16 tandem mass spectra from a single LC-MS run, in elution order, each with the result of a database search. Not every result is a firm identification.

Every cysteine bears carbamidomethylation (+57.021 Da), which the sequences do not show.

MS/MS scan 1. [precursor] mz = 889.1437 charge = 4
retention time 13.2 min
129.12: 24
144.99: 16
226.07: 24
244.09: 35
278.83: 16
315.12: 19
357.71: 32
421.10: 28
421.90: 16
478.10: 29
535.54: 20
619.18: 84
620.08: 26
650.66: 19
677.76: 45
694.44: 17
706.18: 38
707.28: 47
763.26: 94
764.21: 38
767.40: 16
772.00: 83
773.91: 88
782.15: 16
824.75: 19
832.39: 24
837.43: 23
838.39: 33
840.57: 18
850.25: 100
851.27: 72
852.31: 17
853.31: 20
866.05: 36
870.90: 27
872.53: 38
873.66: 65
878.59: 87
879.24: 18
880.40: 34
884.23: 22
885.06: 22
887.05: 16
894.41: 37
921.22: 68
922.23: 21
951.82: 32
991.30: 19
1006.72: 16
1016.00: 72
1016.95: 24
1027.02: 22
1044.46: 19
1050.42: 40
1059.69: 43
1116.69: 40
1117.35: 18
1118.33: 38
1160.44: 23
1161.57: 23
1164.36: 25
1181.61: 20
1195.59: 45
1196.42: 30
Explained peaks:
mz,ion
619.18,y7
706.18,y8
763.26,y9
850.25,y10
921.22,y11
1050.42,y12
1164.36,y13
884.23,y19++
278.83,b4++
421.10,b7++
478.10,b8++
650.66,b12++
707.28,b13++
772.00,b14++
837.43,b15++
866.05,b16++
894.41,b17++
951.82,b18++
1016.00,b19++
677.76,b19+++
1059.69,b20++
1116.69,b21++
1160.44,b22++
773.91,b22+++
1195.59,b23++
878.59,b25+++
129.12,a1
1006.72,y22++ or b19-H2O++
620.08,y7 isotope
764.21,y9 isotope
922.23,y11 isotope
Matches:
- RRNESVVNNGSSLEMGGNESNSANEASGSGGGSGER: near certain, 99%
Theoretical neutral mass: 3552.5480 Da
Protein match: Inhibitor of growth protein (Dmel\CG7379, Q9VEF5)
Location: 235-270
Precursor neutral mass: 3552.546 Da

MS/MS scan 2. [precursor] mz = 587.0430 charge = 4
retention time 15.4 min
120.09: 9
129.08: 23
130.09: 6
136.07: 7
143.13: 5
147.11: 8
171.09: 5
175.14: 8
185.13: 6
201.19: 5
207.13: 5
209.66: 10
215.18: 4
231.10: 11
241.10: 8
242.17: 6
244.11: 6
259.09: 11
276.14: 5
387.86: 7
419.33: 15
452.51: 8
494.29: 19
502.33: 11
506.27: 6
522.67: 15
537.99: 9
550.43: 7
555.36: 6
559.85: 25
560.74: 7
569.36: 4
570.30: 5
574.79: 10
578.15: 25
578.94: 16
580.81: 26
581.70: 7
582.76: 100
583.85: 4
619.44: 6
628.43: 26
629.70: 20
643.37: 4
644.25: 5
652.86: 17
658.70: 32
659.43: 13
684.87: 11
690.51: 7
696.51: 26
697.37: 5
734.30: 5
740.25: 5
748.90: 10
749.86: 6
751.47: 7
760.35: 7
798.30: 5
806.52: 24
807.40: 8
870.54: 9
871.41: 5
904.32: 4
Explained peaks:
mz,ion
175.14,y1
209.66,y3++
559.85,y9++
628.43,y10++
419.33,y10+++
684.87,y11++
748.90,y12++
806.52,y13++
870.54,y14++
580.81,y14+++
629.70,y15+++
658.70,y16+++
696.51,y17+++
259.09,b2
734.30,b6
241.10,b2-H2O
231.10,a2
582.76,precursor-H2O++++
120.09,Imm-F
Matches:
- EELSFKDQIHSQEINESRR: near certain, 99%
Theoretical neutral mass: 2344.1408 Da
Protein match: Lamin Dm0 (Lam, P08928)
Location: 225-243
Precursor neutral mass: 2344.143 Da

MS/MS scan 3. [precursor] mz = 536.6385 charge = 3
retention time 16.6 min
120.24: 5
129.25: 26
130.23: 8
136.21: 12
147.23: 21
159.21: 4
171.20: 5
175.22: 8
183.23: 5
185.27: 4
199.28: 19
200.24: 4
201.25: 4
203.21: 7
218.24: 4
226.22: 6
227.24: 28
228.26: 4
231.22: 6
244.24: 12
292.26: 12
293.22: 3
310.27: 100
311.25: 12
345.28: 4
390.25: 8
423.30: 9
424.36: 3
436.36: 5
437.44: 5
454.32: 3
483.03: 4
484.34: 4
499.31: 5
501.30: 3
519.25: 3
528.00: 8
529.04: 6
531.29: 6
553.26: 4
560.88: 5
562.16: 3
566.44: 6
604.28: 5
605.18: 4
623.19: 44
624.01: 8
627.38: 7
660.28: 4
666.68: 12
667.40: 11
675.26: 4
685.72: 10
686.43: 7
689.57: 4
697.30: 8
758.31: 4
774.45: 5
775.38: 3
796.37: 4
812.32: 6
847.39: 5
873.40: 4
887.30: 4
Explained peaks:
mz,ion
147.23,y1
244.24,y2
697.30,y7
560.88,y11++
689.57,y13++
231.22,b2
129.25,y1-H2O
226.22,y2-H2O
227.24,y2-NH3
203.21,a2
Matches:
- TEEKPQVVGSPVIPK: near certain, 98%
Theoretical neutral mass: 1606.8930 Da
Protein match: DNA repair protein complementing XP-C cells homolog (Xpc, Q24595)
Location: 767-781
Precursor neutral mass: 1606.894 Da

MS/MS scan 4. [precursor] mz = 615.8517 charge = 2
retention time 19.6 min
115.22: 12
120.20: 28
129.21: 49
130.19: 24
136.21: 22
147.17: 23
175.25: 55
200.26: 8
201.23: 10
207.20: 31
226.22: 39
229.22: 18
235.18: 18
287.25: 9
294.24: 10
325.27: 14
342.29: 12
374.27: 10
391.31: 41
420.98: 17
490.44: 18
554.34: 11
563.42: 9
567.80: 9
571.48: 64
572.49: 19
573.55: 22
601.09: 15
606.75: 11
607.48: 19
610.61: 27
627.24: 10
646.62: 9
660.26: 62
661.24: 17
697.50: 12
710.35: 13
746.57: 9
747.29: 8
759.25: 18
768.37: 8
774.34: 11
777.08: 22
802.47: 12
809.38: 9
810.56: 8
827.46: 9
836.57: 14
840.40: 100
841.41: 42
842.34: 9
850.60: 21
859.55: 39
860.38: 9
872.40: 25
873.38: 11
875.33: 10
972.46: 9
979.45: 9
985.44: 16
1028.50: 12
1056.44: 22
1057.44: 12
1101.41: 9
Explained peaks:
mz,ion
175.25,y1
571.48,y5
840.40,y8
420.98,y8++
235.18,b2
391.31,b3
660.26,b6
759.25,b7
872.40,b8
985.44,b9
1056.44,b10
554.34,y5-NH3
374.27,b3-NH3
207.20,a2
606.75,precursor-H2O++
120.20,Imm-F
572.49,y5 isotope
661.24,b6 isotope
841.41,y8 isotope
873.38,b8 isotope
1057.44,b10 isotope
Matches:
- SFRPGDVILAR: near certain, 99%
Theoretical neutral mass: 1229.6881 Da
Protein match: Csl4 (Csl4, Q9VKJ4)
Location: 125-135
Precursor neutral mass: 1229.689 Da

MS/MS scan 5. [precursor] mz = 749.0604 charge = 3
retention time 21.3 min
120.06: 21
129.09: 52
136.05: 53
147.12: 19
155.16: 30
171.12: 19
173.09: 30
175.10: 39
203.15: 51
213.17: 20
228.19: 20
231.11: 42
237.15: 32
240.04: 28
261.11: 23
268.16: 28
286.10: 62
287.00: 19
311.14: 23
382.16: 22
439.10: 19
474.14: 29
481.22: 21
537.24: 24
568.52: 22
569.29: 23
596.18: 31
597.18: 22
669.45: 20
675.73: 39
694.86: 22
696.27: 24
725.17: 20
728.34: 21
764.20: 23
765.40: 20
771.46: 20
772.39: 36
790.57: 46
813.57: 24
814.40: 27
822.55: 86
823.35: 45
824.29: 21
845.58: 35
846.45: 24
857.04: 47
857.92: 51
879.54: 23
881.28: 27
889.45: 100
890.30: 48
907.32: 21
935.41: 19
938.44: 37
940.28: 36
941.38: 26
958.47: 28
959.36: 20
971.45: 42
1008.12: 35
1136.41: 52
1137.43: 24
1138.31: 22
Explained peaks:
mz,ion
147.12,y1
261.11,y3
231.11,y5++
764.20,y8
938.44,y10
1136.41,y12
569.29,y12++
173.09,b2
286.10,b3
596.18,b6
129.09,y1-H2O
268.16,b3-H2O
1137.43,y12 isotope
Matches:
- TALPNVAVQSQPTSSTTTSIGGK: very likely, 90%
Theoretical neutral mass: 2244.1598 Da
Protein match: Host cell factor (Hcf, Q9V4C8)
Location: 666-688
Precursor neutral mass: 2244.159 Da

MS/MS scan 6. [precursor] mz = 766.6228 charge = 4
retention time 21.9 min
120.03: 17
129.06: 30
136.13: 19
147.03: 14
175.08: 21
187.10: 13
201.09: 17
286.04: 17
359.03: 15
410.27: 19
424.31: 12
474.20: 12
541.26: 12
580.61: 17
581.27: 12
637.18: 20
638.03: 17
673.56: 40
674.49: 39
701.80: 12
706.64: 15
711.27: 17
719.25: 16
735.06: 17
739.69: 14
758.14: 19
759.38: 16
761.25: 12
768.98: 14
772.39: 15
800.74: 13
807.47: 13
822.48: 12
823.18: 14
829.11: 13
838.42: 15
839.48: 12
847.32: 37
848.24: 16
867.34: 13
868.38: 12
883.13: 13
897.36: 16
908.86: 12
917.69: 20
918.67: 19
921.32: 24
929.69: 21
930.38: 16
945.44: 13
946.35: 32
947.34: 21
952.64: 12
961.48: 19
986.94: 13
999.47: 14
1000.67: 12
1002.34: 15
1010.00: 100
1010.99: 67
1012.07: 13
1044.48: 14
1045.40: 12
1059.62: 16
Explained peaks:
mz,ion
175.08,y1
187.10,y3++
541.26,y5
838.42,y15++
961.48,y17++
1010.00,y18++
673.56,y18+++
1059.62,y19++
637.18,b6
847.32,b8
424.31,b8++
946.35,b9
921.32,y8-NH3
848.24,b8 isotope
947.34,b9 isotope
Matches:
- AAHVEEPIVVPMDTGHLEAEHEMAPTPR: very likely, 90%
Theoretical neutral mass: 3062.4590 Da
Protein match: Protein male-specific lethal-3 (msl-3, P50536)
Location: 117-144
Precursor neutral mass: 3062.462 Da

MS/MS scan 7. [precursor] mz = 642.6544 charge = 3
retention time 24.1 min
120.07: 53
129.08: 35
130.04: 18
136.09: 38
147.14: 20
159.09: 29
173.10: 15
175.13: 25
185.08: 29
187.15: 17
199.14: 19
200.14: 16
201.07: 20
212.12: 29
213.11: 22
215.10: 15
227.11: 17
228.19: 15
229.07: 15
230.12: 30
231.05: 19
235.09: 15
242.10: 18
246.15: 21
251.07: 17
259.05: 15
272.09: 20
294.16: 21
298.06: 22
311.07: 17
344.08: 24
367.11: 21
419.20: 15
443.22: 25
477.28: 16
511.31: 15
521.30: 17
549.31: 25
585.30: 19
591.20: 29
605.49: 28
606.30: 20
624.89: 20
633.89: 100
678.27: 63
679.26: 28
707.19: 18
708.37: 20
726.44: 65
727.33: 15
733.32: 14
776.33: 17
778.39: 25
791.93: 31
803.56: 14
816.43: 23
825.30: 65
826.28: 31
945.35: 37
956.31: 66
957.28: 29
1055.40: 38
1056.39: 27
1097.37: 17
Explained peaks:
mz,ion
175.13,y1
246.15,y2
816.43,y8
477.28,y9++
1097.37,y11
549.31,y11++
726.44,y15++
791.93,y16++
344.08,b3
Matches:
- DDLMGLAIGSHGSNIQAAR: near certain, 99%
Theoretical neutral mass: 1924.9425 Da
Protein match: Fragile X messenger ribonucleoprotein 1 homolog (Fmr1, Q9NFU0)
Location: 230-248
Precursor neutral mass: 1924.941 Da

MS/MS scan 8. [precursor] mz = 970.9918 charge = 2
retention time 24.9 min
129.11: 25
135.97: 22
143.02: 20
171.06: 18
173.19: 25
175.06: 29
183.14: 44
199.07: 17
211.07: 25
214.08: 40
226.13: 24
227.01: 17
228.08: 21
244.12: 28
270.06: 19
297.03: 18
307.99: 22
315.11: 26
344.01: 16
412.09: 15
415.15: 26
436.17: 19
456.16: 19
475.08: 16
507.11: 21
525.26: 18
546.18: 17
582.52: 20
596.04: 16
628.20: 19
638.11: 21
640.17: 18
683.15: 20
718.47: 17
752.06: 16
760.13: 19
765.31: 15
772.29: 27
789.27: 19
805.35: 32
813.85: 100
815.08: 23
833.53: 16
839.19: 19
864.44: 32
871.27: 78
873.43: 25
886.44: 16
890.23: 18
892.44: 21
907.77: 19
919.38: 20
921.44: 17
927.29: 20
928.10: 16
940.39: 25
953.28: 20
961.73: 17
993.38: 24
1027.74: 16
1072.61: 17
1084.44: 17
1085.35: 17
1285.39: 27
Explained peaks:
mz,ion
244.12,y2
415.15,y4
772.29,y7
871.27,y8
1084.44,y10
765.31,y14++
813.85,y15++
864.44,y16++
143.02,b2
214.08,b3
315.11,b4
412.09,b5
525.26,b6
129.11,y1-H2O
226.13,y2-H2O
297.03,b4-H2O
628.20,a7
Matches:
- AAATPLMNSNVVEDINGPK: near certain, 99%
Theoretical neutral mass: 1939.9673 Da
Protein match: EG:BACR25B3.9 protein (Klp3A, Q9XZ29)
Location: 1177-1195
Precursor neutral mass: 1939.969 Da

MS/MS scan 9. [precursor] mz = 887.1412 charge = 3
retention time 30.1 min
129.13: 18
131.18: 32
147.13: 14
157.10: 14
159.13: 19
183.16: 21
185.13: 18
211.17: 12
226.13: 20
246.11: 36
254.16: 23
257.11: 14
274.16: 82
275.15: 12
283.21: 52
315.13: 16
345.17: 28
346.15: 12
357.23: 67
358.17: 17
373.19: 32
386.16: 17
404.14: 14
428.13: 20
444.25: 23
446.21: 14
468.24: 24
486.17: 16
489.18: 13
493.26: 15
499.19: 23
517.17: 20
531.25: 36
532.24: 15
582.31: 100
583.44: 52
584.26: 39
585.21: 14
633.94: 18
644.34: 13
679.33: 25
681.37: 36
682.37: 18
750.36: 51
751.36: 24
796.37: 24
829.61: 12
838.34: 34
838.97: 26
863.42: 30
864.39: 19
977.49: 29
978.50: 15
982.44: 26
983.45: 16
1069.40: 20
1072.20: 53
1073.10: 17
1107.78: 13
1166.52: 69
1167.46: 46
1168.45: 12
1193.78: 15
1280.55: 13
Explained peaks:
mz,ion
147.13,y1
357.23,y3
582.31,y5
681.37,y6
796.37,y7
982.44,y8
1069.40,y9
1166.52,y10
1280.55,y11
1072.20,y19++
1107.78,y20++
1193.78,y22++
274.16,b2
345.17,b3
446.21,b4
517.17,b5
633.94,b12++
468.24,y4-NH3
428.13,b4-H2O
499.19,b5-H2O
246.11,a2
489.18,a5
159.13,Imm-W
358.17,y3 isotope
583.44,y5 isotope
682.37,y6 isotope
983.45,y8 isotope
1167.46,y10 isotope
Matches:
- LCATAPGKPLWAINPSWDVPQPLK: near certain, 99%
Theoretical neutral mass: 2658.3992 Da
Protein match: Integrator complex subunit 8 (IntS8, A1ZAK1)
Location: 554-577
Precursor neutral mass: 2658.402 Da

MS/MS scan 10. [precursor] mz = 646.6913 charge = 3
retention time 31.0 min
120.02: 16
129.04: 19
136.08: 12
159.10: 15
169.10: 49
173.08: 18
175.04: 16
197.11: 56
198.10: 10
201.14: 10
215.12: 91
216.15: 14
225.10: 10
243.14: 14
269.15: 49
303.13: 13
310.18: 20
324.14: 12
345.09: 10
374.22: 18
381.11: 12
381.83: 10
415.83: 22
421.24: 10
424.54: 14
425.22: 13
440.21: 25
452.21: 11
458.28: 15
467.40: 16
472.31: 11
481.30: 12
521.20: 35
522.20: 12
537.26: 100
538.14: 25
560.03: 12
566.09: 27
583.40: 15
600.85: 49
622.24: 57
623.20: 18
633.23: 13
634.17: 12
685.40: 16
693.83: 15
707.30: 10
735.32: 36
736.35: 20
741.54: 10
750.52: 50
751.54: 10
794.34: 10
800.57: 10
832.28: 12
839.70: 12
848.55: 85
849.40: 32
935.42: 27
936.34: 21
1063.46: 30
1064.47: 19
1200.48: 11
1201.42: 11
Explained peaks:
mz,ion
175.04,y1
303.13,y2
374.22,y3
521.20,y4
622.24,y5
735.32,y6
935.42,y8
1063.46,y9
1200.48,y10
600.85,y10++
693.83,y11++
750.52,y12++
566.09,y14+++
243.14,b2
225.10,b2-H2O
421.24,b4-H2O
215.12,a2
848.55,y14++ or y7
120.02,Imm-F
159.10,Imm-W
522.20,y4 isotope
623.20,y5 isotope
736.35,y6 isotope
1064.47,y9 isotope
Matches:
- ELPVLWHQSLLTFAQR: near certain, 99%
Theoretical neutral mass: 1937.0523 Da
Protein match: Bystin (bys, P51406)
Location: 354-369
Precursor neutral mass: 1937.052 Da

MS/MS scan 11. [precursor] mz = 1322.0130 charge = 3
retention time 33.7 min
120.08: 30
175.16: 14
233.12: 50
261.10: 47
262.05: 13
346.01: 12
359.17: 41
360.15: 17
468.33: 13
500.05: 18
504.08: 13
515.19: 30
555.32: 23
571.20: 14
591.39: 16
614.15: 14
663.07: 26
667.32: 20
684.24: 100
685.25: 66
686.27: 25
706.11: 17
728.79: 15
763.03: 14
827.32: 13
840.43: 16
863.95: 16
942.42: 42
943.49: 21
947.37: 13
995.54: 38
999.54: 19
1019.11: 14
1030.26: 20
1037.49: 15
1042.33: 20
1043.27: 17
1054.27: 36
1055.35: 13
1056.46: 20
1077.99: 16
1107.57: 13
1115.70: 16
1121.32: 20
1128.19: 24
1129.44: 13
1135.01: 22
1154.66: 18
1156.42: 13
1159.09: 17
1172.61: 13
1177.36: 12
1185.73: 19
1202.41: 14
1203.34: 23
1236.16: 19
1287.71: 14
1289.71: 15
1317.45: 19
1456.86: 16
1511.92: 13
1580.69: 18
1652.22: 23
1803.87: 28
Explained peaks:
mz,ion
175.16,y1
262.05,y2
359.17,y3
515.19,y5
614.15,y6
840.43,y8
1287.71,y12
1511.92,y27++
1580.69,y28++
1135.01,y31+++
261.10,b2
942.42,b9
1154.66,b11
1185.73,b21++
1289.71,b23++
1803.87,b33++
1037.49,b10-H2O
233.12,a2
1054.27,y28+++ or b19-H2O++
120.08,Imm-F
943.49,b9 isotope
Matches:
- FIVSDTAAHIVNTWRPSTQNMAHVMNAMLIVGVPSR: near certain, 99%
Theoretical neutral mass: 3963.0070 Da
Protein match: Protein asunder (Asun, Q9VEX5)
Location: 87-122
Precursor neutral mass: 3963.017 Da

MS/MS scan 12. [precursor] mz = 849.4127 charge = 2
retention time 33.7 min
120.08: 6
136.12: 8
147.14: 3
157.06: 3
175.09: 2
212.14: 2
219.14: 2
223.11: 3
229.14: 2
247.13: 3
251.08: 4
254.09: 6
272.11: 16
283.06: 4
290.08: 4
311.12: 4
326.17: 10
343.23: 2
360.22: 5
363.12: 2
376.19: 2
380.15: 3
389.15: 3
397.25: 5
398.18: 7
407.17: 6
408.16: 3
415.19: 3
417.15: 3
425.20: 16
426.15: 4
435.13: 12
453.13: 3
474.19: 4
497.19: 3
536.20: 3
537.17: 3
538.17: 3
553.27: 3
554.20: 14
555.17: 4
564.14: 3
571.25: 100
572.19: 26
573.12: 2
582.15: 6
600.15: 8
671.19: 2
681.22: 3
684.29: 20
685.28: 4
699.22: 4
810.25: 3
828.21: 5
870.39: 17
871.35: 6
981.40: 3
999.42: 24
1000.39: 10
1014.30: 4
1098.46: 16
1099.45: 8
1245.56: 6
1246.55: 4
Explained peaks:
mz,ion
175.09,y1
363.12,y3
571.25,y5
684.29,y6
870.39,y8
1014.30,b9
157.06,y1-H2O
553.27,y5-H2O
554.20,y5-NH3
810.25,b7-H2O
555.17,y5-NH3 isotope
572.19,y5 isotope
685.28,y6 isotope
Matches:
- KWSNSQPADLAHMGR: toss-up, 45%
- another sequence or form: toss-up, 55%
Precursor neutral mass: 1696.811 Da

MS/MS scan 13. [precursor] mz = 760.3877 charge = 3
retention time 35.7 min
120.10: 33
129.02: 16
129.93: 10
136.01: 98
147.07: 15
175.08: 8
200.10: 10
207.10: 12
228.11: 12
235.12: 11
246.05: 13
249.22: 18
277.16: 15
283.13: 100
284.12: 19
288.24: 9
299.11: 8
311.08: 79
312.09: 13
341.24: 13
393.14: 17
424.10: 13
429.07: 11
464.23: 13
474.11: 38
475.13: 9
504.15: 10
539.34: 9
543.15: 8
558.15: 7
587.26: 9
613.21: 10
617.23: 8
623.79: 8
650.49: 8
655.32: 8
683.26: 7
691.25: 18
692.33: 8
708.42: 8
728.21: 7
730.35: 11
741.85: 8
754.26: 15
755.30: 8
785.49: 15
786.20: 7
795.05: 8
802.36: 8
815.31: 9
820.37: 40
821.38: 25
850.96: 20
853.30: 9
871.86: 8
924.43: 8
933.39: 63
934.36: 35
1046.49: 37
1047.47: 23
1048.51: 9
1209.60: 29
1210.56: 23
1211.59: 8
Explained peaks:
mz,ion
175.08,y1
504.15,y4
617.23,y5
853.30,y7
730.35,y12++
850.96,y14++
235.12,b2
820.37,b7
785.49,y13-H2O++
802.36,b7-H2O
207.10,a2
754.26,y6 or b13-H2O++
136.01,Imm-Y
821.38,b7 isotope
Matches:
- AYMNVLQTVENYVHIDITR: near certain, 99%
Theoretical neutral mass: 2278.1416 Da
Protein match: Membrane-associated protein Hem (Hem, P55162)
Location: 745-763
Precursor neutral mass: 2278.141 Da

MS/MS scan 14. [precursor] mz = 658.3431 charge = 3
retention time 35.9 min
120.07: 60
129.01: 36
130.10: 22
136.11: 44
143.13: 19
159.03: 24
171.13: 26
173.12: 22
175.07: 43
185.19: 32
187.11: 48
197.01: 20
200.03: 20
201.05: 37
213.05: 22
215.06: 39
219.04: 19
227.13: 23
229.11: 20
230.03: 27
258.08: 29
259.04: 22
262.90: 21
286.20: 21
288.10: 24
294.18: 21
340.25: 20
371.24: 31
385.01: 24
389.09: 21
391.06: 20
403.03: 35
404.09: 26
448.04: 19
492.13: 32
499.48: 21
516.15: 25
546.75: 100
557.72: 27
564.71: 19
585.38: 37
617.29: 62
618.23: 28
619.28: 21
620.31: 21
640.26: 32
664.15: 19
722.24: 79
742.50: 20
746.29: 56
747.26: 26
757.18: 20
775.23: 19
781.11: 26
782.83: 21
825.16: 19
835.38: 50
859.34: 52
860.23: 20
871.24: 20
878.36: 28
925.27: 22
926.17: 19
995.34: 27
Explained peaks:
mz,ion
175.07,y1
403.03,y3
516.15,y4
617.29,y5
746.29,y6
859.34,y7
171.13,b2
557.72,b11++
288.10,y2-H2O
492.13,b10-H2O++
143.13,a2
159.03,Imm-W
618.23,y5 isotope
747.26,y6 isotope
860.23,y7 isotope
Matches:
- VAAGQDWTTAILETIPMR: very likely, 90%
Theoretical neutral mass: 1972.0088 Da
Protein match: tRNA (guanine(9)-N(1))-methyltransferase Trmt10A (Trmt10A, Q9VR56)
Location: 253-270
Precursor neutral mass: 1972.007 Da

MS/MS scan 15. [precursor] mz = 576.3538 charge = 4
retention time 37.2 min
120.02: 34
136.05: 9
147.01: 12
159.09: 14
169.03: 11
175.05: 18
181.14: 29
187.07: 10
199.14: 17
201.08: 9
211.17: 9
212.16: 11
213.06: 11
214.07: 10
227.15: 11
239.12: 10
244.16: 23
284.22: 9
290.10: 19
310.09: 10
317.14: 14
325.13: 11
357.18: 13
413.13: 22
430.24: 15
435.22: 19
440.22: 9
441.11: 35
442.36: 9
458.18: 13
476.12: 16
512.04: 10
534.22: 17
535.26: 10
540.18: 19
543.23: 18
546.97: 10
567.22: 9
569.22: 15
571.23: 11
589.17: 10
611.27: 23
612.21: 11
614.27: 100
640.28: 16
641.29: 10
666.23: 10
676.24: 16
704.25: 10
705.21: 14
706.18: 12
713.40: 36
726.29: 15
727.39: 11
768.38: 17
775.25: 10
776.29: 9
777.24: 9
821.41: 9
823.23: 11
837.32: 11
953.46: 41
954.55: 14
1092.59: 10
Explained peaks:
mz,ion
147.01,y1
244.16,y2
357.18,y3
569.22,y5
640.28,y6
768.38,y7
441.11,y8++
1092.59,y10
546.97,y10++
227.15,b2
571.23,b6
666.23,b7-H2O
199.14,a2
Matches:
- LLSGVTIAQGGVLPNIQAVLLPK at M+1: very likely, 90%
Theoretical neutral mass: 2300.3832 Da
Precursor neutral mass: 2301.386 Da (M+1 peak)

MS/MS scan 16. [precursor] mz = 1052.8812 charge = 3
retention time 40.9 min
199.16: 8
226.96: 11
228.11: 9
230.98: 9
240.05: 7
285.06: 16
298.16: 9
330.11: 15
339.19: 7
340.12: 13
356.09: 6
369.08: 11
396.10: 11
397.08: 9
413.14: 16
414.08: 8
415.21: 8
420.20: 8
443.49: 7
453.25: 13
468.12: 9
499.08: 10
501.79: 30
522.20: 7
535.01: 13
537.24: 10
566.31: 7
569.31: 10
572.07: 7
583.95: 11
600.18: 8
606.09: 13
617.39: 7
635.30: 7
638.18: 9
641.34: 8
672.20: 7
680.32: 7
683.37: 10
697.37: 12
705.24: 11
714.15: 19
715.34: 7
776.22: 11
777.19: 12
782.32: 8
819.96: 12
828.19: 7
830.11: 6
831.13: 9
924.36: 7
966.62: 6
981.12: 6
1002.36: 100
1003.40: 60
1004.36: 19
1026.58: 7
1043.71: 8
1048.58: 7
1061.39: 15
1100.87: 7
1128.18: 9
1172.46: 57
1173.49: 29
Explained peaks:
mz,ion
420.20,y3
535.01,y4
606.09,y5
705.24,y6
776.22,y7
453.25,y8++
1002.36,y9
501.79,y9++
1172.46,y11
1048.58,y20++
1061.39,b9
230.98,b2-H2O
330.11,b3-H2O
782.32,b7-H2O
1003.40,y9 isotope
1173.49,y11 isotope
Matches:
- FTVPELLFNPSDIGVQQVGIPEAVADCLK: very likely, 90%
Theoretical neutral mass: 3155.6213 Da
Protein match: Actin-related protein 6 (Arp6, P45890)
Location: 280-308
Precursor neutral mass: 3155.622 Da

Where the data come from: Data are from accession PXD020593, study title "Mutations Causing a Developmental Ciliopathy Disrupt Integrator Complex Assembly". Species in the dataset: Drosophila melanogaster and Homo sapiens. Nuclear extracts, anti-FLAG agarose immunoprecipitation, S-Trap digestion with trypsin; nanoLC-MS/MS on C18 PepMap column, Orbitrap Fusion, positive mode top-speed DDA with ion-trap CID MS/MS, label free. The digest was prepared with trypsin. The instrument was Orbitrap Fusion. Low-resolution MS/MS; allow 0.5 m/z on fragment masses.